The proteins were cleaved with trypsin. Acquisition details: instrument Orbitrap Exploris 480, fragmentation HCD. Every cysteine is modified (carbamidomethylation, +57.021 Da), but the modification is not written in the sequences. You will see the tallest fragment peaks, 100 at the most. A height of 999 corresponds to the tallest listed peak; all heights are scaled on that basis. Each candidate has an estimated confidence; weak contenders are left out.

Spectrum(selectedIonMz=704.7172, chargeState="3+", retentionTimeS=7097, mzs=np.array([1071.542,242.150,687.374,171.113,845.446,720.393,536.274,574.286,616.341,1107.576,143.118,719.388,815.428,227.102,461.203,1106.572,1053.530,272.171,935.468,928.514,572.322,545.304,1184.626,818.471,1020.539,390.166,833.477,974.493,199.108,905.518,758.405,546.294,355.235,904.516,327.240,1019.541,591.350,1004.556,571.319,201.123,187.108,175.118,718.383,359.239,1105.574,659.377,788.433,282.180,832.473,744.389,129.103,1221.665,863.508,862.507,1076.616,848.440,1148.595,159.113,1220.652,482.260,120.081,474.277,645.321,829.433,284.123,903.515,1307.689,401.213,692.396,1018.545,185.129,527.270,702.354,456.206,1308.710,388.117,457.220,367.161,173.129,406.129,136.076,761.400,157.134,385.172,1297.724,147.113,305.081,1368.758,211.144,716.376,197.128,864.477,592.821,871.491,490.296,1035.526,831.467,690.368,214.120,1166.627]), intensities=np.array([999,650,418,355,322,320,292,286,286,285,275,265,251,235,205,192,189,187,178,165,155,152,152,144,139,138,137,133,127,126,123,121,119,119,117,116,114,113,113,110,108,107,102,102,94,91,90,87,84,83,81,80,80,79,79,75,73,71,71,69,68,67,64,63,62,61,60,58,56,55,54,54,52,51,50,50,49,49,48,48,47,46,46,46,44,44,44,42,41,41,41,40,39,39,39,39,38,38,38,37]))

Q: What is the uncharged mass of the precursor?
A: 2111.130 Da; that is (m/z − 1.00728) times 3.

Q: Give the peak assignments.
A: 175.118 (y1 +R), 359.239 (y3 +AL), 545.304 (y5 +AD), 616.341 (y6 +A), 687.374 (y7 +A), 788.433 (y8 +T), 845.446 (y9 +G), 974.493 (y10 +E), 1071.542 (y11 +P), 536.274 (y11++), 1184.626 (y12 +L), 592.821 (y12++), 1368.758 (y14 +AI), 171.113 (b2 +AV), 242.150 (b3 +A), 355.235 (b4 +L), 744.389 (b7 +PEY), 815.428 (b8 +A), 928.514 (b9 +I), 1053.530 (y11-H2O), 527.270 (y11-H2O++), 1166.627 (y12-H2O), 143.118 (a2), 327.240 (a4), 157.134 (int(AL-CO)), 185.129 (int(AL)), 199.108 (int(PE-CO)), 211.144 (int(LP)), 214.120 (int(AAA)), 227.102 (int(PE)), 282.180 (int(ALP)), 284.123 (int(PEG)), 385.172 (int(PEGT)), 390.166 (int(PEY)), 456.206 (int(PEGTA)), 461.203 (int(PEYA)), 574.286 (int(PEYAI)), 136.076 (immonium Y)

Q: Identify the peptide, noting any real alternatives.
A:
1) AVALPEYAILPEGTAAADALR (0.99)

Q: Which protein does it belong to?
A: Solute-binding component of ABC transporter (RL2597, Q1MG38, Rhizobium johnstonii), residues 259 to 279; it is shared, with other genes numbering 3.

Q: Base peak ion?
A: m/z 1071.542 corresponds to y11, i.e. the last 11 residues (PEGTAAADALR), charge 1+.

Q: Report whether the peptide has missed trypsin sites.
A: No missed cleavages.

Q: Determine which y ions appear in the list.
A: y1, y3, y5, y6, y7, y8, y9, y10, y11, y12 and y14.